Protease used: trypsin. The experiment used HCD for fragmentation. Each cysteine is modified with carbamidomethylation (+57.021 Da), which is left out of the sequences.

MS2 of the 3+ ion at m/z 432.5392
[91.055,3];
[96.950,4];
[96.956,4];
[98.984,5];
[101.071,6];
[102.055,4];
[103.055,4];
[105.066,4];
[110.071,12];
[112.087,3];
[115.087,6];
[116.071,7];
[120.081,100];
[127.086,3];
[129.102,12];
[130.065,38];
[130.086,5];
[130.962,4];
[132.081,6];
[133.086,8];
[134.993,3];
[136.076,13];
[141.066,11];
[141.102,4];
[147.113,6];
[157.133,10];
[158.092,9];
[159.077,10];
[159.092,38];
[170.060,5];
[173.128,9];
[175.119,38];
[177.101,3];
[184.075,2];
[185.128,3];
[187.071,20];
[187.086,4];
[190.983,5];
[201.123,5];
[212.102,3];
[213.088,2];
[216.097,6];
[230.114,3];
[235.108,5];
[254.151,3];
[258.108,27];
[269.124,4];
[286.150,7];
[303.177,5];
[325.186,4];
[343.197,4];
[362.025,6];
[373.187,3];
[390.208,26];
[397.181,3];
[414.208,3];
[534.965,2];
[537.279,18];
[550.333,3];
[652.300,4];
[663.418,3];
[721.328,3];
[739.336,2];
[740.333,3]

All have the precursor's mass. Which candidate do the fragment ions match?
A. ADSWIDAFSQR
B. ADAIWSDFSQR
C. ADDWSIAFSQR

Answer B: ADAIWSDFSQR.

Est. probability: 0.99
Peak identities:
101.071,immonium Q
112.087,immonium R-17
120.081,immonium F
157.133,int AI-28
158.092,y1-17
159.077,a2
159.092,immonium W
175.119,y1
185.128,int AI
187.071,b2
216.097,int SQ
230.114,a3
235.108,int FS
258.108,b3
286.150,y2-17
303.177,y2
373.187,y3-17
390.208,y3
537.279,y4
652.300,y5
721.328,y6-18
739.336,y6